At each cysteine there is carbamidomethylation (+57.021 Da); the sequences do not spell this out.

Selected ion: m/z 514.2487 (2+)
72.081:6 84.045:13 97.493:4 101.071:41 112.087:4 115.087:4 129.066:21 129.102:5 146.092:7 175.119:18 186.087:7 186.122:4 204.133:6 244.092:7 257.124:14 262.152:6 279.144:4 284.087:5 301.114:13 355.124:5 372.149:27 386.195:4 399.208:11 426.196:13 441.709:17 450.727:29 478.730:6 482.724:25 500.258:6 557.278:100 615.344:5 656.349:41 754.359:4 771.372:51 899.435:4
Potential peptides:
* AGQDVGTHSR, confident
Molecular formula: C40H66N16O16
Monoisotopic mass: 1026.4843 Da
Precursor error: -1.4 ppm
Share of listed intensity explained: 80%
Taxon: Mus musculus
Order not fixed by the main ion series: none
Peak labels: V immonium = 72.081, Q-17 immonium = 84.045, a2 = 101.071, R-17 immonium = 112.087, b2 = 129.066, y1 = 175.119, internal GQ = 186.087, internal QD = 244.092, b3 = 257.124, y2 = 262.152, y5^2 = 279.144, internal GQD = 301.114, b4-17 = 355.124, b4 = 372.149, y7^2 = 386.195, y3 = 399.208, y8-17^2 = 441.709, y9^2 = 478.730, y4 = 500.258, y5 = 557.278, y6 = 656.349, y7-17 = 754.359, y7 = 771.372, y8 = 899.435

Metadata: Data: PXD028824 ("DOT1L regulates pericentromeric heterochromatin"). Derived from Mus musculus. Experimental condition: material: embryonic stem cells. Peptides were generated by digestion with trypsin. Source instrument: Q Exactive Plus.